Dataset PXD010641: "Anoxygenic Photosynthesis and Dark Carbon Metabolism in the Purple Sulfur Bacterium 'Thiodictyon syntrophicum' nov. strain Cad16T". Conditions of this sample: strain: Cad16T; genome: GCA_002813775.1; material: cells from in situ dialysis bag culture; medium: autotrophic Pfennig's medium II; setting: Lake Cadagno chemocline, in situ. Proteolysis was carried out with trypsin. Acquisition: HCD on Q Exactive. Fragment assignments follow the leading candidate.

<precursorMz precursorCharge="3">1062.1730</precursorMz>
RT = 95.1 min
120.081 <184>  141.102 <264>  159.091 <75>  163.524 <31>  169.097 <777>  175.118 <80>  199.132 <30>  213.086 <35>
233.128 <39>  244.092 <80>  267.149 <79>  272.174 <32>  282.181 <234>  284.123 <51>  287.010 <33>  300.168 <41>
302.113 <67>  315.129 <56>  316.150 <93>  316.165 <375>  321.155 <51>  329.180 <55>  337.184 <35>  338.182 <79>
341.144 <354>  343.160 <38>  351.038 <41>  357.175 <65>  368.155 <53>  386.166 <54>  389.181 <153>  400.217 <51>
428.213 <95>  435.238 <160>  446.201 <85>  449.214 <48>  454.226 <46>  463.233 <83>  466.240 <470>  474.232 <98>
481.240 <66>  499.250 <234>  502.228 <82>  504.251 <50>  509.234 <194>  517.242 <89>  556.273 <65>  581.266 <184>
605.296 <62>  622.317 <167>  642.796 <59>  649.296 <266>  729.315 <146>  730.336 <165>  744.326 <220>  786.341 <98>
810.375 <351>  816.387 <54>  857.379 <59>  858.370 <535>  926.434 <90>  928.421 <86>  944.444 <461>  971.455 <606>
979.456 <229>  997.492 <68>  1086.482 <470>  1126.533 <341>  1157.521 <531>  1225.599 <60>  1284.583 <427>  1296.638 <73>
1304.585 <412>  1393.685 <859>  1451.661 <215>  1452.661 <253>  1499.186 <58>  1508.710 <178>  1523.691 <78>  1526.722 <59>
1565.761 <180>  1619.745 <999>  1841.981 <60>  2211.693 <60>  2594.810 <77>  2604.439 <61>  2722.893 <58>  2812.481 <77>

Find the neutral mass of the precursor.
Using (m/z − 1.00728) × 3, the mass is 3183.497 Da.

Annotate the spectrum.
y(1)+ +R = 175.118, y(2)+ +Y = 338.182, y(3)+ +Q = 466.240, y(4)+ +D = 581.266, y(5)+ +Y = 744.326, y(6)+ +N = 858.370, y(7)+ +L = 971.455, y(8)+ +D = 1086.482, y(9)+ +A = 1157.521, y(10)+ +F = 1304.585, y(11)+ +F = 1451.661, y(13)+ +PA = 1619.745, y(13)++ = 810.375, b(3)+ +AGD = 244.092, b(4)+ +L = 357.175, b(5)+ +A = 428.213, b(6)+ +A = 499.250, b(7)+ +G = 556.273, b(9)+ +PY = 816.387, b(10)+ +Q = 944.444, b(13)+ +PDQ = 1284.583, b(15)+ +PA = 1452.661, b(16)+ +L = 1565.761, y(2)-NH3+ = 321.155, y(3)-NH3+ = 449.214, b(6)-H2O+ = 481.240, b(10)-H2O+ = 926.434, a(4)+ = 329.180, a(5)+ = 400.217, internal PA-CO = 141.102, internal PA = 169.097, internal PD = 213.086, internal PAL = 282.181, internal PAF = 316.165, internal QPD = 341.144, internal DLN = 343.160, internal PYQ = 389.181, internal GPYQ = 446.201, internal PAFF = 463.233, internal PDQPA = 509.234, internal PDQPAL = 622.317, internal PAFFAD = 649.296, internal PYQPDQ = 729.315, immonium F = 120.081

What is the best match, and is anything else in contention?
AGDLAAGPYQPDQPALPAFFADLNYDQYR
Chance of being right: 99%